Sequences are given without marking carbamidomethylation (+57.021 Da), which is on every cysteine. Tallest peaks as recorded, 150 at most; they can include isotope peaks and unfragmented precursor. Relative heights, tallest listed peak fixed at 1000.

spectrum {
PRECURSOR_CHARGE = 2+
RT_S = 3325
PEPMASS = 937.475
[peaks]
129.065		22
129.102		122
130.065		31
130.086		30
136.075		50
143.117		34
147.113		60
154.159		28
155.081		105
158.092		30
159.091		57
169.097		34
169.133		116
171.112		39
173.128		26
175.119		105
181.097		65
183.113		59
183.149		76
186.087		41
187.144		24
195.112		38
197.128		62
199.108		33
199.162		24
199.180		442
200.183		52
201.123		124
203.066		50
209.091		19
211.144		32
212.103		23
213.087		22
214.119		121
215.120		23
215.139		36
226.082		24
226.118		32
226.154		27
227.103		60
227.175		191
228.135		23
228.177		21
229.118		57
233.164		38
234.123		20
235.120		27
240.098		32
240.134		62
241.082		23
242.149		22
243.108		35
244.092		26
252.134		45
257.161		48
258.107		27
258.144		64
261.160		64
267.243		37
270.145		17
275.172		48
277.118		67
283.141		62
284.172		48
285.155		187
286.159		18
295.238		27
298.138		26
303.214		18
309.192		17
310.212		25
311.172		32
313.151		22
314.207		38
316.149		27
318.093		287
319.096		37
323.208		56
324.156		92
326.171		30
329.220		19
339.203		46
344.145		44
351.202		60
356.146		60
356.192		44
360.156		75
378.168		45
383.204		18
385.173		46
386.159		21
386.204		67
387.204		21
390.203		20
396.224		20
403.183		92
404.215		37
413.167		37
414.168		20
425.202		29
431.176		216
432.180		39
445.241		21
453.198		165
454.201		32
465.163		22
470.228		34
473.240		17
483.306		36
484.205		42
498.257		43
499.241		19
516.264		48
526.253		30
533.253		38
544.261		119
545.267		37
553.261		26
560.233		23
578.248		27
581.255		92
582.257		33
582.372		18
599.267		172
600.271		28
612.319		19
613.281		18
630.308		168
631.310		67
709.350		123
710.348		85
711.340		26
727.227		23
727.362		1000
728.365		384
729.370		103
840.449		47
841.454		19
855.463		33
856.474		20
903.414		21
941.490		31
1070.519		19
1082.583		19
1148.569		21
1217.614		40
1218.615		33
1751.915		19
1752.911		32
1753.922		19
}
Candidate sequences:
1. IISDDIFETLPPEEQK (almost certain)
Modifications: none
Calculated monoisotopic mass: 1872.9357 Da
Explained intensity: 55%
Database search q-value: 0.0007
Neutral mass: 1872.935 Da
Cleavage: one end was not made by the enzyme
Marked peaks: 727.362 is y6; 199.180 is a2; 728.365 is y6 isotope; 318.093 is internal SDD; 431.176 is internal ISDD; 227.175 is b2; 630.308 is y5; 453.198 is internal PPEE; 709.350 is y6-H2O; 129.102 is y1-H2O; 544.261 is b5; 729.370 is y6 2nd isotope; 324.156 is internal PPE; 581.255 is internal PPEEQ; 710.348 is y6-H2O isotope; 360.156 is internal FET-H2O; 631.310 is y5 isotope; 386.204 is y3-H2O; 258.144 is y2-NH3; 356.146 is internal PEE; 147.113 is y1; 200.183 is a2 isotope; 257.161 is y2-H2O; 275.172 is y2; 516.264 is a5; 840.449 is y7; 378.168 is internal FET; 344.145 is internal DDI; 484.205 is internal PEEQ; 1217.614 is y10; 432.180 is internal ISDD isotope; 533.253 is y4; 314.207 is b3; 404.215 is y3; 545.267 is b5 isotope; 319.096 is internal SDD isotope; 1218.615 is y10 isotope; 582.257 is internal PPEEQ isotope; 454.201 is internal PPEE isotope; 941.490 is y8; 526.253 is b5-H2O; 130.086 is y1-NH3; 316.149 is internal ISD; 298.138 is internal ISD-H2O; 228.177 is b2 isotope; 387.204 is y3-H2O isotope; 390.203 is internal IFE; 841.454 is y7 isotope; 613.281 is y5-NH3

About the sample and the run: For digestion, trypsin was used. Fragmentation by HCD.